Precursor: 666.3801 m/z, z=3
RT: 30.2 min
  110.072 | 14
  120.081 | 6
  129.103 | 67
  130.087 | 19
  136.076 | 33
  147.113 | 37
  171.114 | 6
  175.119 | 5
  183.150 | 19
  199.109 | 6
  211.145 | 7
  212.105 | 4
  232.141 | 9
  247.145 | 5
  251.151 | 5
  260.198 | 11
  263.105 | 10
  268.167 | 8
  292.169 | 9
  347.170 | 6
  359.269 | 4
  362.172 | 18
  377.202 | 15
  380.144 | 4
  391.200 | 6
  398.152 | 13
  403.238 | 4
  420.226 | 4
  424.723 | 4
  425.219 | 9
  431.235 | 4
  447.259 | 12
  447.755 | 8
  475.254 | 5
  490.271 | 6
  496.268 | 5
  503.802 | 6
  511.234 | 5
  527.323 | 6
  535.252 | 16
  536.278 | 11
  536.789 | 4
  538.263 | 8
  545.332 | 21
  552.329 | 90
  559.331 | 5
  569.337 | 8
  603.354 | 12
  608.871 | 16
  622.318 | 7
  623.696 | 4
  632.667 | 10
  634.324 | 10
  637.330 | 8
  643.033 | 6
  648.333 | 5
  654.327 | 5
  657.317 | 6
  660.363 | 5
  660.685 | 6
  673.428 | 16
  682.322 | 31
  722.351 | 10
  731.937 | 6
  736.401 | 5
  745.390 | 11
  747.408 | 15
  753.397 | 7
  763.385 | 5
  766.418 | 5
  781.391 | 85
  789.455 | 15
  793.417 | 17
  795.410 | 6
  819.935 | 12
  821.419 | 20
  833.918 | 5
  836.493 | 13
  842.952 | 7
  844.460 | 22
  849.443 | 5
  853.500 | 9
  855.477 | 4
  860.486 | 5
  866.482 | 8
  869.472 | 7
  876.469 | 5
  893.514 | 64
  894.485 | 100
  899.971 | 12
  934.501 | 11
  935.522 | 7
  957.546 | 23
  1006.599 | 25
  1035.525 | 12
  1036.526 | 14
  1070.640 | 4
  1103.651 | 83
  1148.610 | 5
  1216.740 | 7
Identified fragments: 120.081 (imm F); 129.103 (y1-H2O); 130.087 (y1-NH3); 136.076 (imm Y); 147.113 (y1); 171.114 (int LG); 183.150 (int LP-CO); 211.145 (int LP); 247.145 (int FV); 260.198 (y2); 263.105 (int DF); 268.167 (int PLG); 292.169 (int YK); 359.269 (y3); 362.172 (int DFV); 391.200 (b7^2); 420.226 (b4); 447.259 (y8^2); 475.254 (int DFVL); 490.271 (int KDFV); 496.268 (b9^2); 503.802 (y9^2); 527.323 (y5-H2O); 535.252 (b5); 545.332 (y5); 552.329 (y10^2); 559.331 (int PLGYK); 569.337 (y15^3); 608.871 (y11^2); 623.696 (y16^3); 654.327 (a6); 673.428 (y6); 682.322 (b6); 731.937 (y13^2); 753.397 (a7); 763.385 (b7-H2O); 781.391 (b7); 789.455 (y14^2); 819.935 (b15^2); 836.493 (y7); 853.500 (y15^2); 866.482 (a8); 869.472 (b16^2); 876.469 (b8-H2O); 893.514 (y8); 894.485 (b8); 1006.599 (y9); 1103.651 (y10); 1216.740 (y11)
ID: AGYKDFVLPLGYKGEVIK
Estimated probability: 0.99
Next best: none in contention
Monoisotopic mass: 1996.1033 Da | Error: +7.6 ppm | Explained intensity: 69% | Bond coverage: 15 of 17 | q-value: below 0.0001 | Observed mass: 1996.118 Da | Order not shown by the fragments: A1-G2, G14-E15

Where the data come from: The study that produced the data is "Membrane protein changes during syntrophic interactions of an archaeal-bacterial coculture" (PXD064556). Organisms in this study: Nitratidesulfovibrio vulgaris str. Hildenborough and Methanococcus maripaludis S2. Experimental condition: material: whole cells; medium: CCMA medium, anaerobic, 37 °C; time: stationary phase. Protein cleavage by trypsin. Which instrument and fragmentation? Orbitrap Exploris 480 and HCD.